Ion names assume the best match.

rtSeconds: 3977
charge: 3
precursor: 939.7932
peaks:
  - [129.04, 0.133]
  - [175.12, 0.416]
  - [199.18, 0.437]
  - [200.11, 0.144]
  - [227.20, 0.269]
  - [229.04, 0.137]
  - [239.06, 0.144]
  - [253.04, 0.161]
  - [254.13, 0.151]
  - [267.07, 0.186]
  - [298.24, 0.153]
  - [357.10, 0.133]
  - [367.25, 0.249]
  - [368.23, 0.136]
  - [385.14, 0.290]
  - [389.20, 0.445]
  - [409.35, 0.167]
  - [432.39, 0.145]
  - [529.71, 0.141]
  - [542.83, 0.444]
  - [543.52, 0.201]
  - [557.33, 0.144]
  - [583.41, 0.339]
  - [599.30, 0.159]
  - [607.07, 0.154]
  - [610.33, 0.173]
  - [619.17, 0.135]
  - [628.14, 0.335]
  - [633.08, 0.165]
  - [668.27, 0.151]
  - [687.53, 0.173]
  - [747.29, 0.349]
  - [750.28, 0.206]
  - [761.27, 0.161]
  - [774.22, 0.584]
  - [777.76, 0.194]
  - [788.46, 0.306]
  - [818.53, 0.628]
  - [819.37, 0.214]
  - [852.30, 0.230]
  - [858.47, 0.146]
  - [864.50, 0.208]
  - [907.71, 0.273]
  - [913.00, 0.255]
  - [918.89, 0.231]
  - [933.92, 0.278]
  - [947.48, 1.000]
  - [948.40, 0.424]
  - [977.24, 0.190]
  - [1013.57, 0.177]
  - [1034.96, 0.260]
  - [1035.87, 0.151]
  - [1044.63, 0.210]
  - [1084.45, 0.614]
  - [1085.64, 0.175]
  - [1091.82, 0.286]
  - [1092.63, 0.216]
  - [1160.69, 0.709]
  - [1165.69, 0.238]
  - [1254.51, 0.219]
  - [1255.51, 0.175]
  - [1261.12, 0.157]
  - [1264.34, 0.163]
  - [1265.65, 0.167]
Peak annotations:
  175.12 y1
  389.20 y3
  747.29 y7
  818.53 y8
  947.48 y9
  1084.45 y10
  542.83 y10^2
  599.30 y11^2
  1254.51 y12
  628.14 y12^2
  777.76 y15^2
  977.24 y19^2
  1034.96 y20^2
  1160.69 y22^2
  774.22 y22^3
  227.20 b2
  298.24 b3
  385.14 b4
  750.28 b7
  1165.69 b11
  583.41 b11^2
  633.08 b12^2
  668.27 b13^2
  557.33 y5-H2O
  367.25 b4-H2O
  199.18 a2
  858.47 b17-H2O^2 or y25-H2O^3
  933.92 precursor-H2O^3
  819.37 y8 iso1
  948.40 y9 iso1
  1085.64 y10 iso1
  1255.51 y12 iso1
Putative peptide: LLASLHDDEGNVAVEGLHEATAADVDR
ID confidence: firm, 99%
PTMs: none; Formula: C118H189N35O45; Theoretical neutral mass: 2816.3577 Da; Mass error: +0.0 ppm; Intensity explained: 65%; Bond coverage: 17 of 26; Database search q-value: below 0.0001; Neutral mass: 2816.358 Da; Residues whose order the peaks leave open: H6-D7, E9-N11, V14-E15, T21-D24, V25-D26

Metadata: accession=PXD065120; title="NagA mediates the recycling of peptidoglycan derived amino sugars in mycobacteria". Derived from Mycolicibacterium smegmatis. The sample: material: whole cells; medium: Middlebrook 7H9; time: mid-exponential phase (OD600 0.8); genotype: wild type. Digestion: trypsin. Spectra were acquired on Orbitrap Fusion. The fragment scans are low resolution (about ±0.5 m/z).